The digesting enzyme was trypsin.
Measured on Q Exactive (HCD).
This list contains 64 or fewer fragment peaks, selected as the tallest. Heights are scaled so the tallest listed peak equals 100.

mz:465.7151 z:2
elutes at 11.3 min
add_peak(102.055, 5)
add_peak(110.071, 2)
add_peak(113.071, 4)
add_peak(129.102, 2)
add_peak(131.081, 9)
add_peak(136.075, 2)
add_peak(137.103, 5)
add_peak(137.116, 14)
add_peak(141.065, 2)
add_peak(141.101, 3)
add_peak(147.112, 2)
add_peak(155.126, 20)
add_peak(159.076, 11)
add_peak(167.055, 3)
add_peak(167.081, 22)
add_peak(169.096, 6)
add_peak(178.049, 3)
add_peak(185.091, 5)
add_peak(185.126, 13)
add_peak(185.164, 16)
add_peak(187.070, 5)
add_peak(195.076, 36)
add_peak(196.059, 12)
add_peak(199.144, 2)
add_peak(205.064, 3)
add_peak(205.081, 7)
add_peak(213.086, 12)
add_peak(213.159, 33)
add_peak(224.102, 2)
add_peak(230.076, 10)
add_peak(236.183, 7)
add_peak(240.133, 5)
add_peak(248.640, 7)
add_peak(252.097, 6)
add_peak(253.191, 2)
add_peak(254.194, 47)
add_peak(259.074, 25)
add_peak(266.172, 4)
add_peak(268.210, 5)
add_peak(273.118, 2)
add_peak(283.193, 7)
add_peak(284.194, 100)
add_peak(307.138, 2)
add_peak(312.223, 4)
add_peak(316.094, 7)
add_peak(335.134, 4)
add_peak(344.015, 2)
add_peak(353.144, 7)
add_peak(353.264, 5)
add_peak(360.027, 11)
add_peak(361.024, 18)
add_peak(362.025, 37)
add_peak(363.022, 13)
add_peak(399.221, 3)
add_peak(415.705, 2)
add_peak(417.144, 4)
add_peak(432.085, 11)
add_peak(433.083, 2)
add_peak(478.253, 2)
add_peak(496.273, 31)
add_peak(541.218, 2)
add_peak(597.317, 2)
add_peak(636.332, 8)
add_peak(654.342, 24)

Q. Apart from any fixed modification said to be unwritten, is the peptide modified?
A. Yes, modified as follows: oxidation on M2 and a heavy SILAC label on R8.

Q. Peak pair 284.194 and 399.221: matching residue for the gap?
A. A difference of 115.027 is observed; it matches aspartate (D), residue mass 115.027.

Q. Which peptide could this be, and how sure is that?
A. EM[+15.9949]GTPDVR[+10.0083], near certain

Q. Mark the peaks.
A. 284.194 is y2; 496.273 is y4; 259.074 is b2-H2O; 654.342 is y6; 185.126 is y1; 213.086 is b2-CH4SO; 636.332 is y6-H2O; 316.094 is b3-H2O; 248.640 is y4^2+; 102.055 is a1; 417.144 is b4-H2O; 399.221 is y3; 597.317 is y5